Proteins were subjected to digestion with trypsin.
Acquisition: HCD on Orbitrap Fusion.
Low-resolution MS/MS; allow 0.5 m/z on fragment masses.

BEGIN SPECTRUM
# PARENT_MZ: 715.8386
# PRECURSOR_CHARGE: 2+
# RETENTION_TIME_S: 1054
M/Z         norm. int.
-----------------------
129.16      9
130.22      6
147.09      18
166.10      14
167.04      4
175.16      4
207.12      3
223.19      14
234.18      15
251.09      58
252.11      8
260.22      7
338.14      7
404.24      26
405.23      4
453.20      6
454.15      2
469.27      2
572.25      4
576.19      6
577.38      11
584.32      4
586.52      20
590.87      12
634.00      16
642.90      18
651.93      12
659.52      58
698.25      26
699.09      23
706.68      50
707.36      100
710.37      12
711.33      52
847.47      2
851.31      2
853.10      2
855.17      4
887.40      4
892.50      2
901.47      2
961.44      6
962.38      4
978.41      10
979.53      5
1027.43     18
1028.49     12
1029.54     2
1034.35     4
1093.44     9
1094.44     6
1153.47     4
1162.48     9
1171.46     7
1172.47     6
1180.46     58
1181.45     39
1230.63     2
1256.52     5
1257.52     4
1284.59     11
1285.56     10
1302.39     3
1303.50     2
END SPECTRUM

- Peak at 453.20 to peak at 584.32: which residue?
  The observed gap, 131.12, agrees with the residue mass of methionine (M), 131.04.

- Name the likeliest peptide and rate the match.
  #1 LHSDMDRGDGSIK [very high, 99%]

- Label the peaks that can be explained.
  129.16 -> y1-H2O, 147.09 -> y1, 223.19 -> a2, 251.09 -> b2, 260.22 -> y2, 338.14 -> b3, 404.24 -> y4, 405.23 -> y4 iso1, 453.20 -> b4, 454.15 -> b4 iso1, 576.19 -> y6, 577.38 -> b11-H2O^2+, 584.32 -> b5, 586.52 -> b11^2+, 590.87 -> y11^2+, 642.90 -> b12^2+, 659.52 -> y12^2+, 706.68 -> p-H2O^2+, 847.47 -> y8, 961.44 -> y9-NH3, 962.38 -> y9-NH3 iso1, 978.41 -> y9, 979.53 -> y9 iso1, 1027.43 -> b9, 1028.49 -> b9 iso1, 1093.44 -> y10, 1094.44 -> y10 iso1, 1153.47 -> b11-H2O, 1162.48 -> y11-H2O, 1171.46 -> b11, 1172.47 -> b11 iso1, 1180.46 -> y11, 1181.45 -> y11 iso1, 1256.52 -> a12, 1284.59 -> b12, 1285.56 -> b12 iso1